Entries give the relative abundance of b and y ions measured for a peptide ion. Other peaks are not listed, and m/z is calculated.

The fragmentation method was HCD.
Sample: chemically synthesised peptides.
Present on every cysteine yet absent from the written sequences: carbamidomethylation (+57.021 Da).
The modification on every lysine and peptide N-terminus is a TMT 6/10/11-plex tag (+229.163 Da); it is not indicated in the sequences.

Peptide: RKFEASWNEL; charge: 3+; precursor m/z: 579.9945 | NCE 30
132.102	22	y1
261.145	6	y2
375.187	4	y3
510.324	11	b4++
545.842	6	b5++
589.358	19	b6++
682.398	37	b7++
739.419	100	b8++
803.941	69	b9++

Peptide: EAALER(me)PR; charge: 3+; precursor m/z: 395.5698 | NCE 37
175.119	89	y1
221.648	14	y3++
272.172	55	y2
342.711	8	y5++
359.213	31	b1
413.748	35	y7++
430.250	73	b2
501.287	100	b3
571.331	9	y4
614.371	15	b4
743.414	8	b5

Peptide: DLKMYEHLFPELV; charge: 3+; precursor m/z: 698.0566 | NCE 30
118.086	3	y1
231.170	12	y2
345.197	3	b1
360.213	2	y3
408.273	1	b3++
457.266	44	y4
473.793	2	b4++
555.325	5	b5++
604.334	7	y5
619.846	34	b6++
688.376	100	b7++
744.918	82	b8++
818.452	70	b9++
931.500	6	b11++
1238.686	2	b6

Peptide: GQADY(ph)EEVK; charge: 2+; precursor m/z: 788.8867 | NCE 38
287.192	34	b1
376.276	100	y1
415.250	47	b2
475.344	45	y2
486.287	23	b3
601.314	83	b4
604.387	18	y3
733.429	11	y4
844.344	9	b5
973.387	14	b6
976.459	27	y5
1091.486	12	y6
1102.429	24	b7
1162.523	10	y7
1201.498	17	b8

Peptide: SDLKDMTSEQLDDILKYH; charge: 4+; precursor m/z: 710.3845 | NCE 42
156.077	100	y1
317.202	5	b1
319.140	24	y2
338.703	6	y3++
395.245	8	y4++
432.229	28	b2
451.789	17	b4++
509.303	81	b5++
545.313	4	b3
574.823	18	b6++
625.347	17	b7++
668.863	14	b8++
676.398	15	y3
733.384	26	b9++
789.482	11	y4
797.413	18	b10++
840.799	1	b16+++
853.955	2	b11++
902.571	2	b4
911.469	6	y13++
968.982	15	y14++
1017.598	5	b5
1132.620	3	y7

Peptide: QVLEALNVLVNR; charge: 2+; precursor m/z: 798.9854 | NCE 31
175.119	32	y1
358.229	86	b1
457.297	69	b2
501.314	11	y4
570.381	46	b3
600.383	11	y5
699.424	58	b4
714.426	14	y6
770.461	40	b5
827.510	22	y7
883.545	35	b6
898.547	61	y8
997.588	45	b7
1027.589	62	y9
1096.656	45	b8
1140.674	100	y10
1209.740	28	b9
1239.742	98	y11
1308.809	20	b10
1422.852	22	b11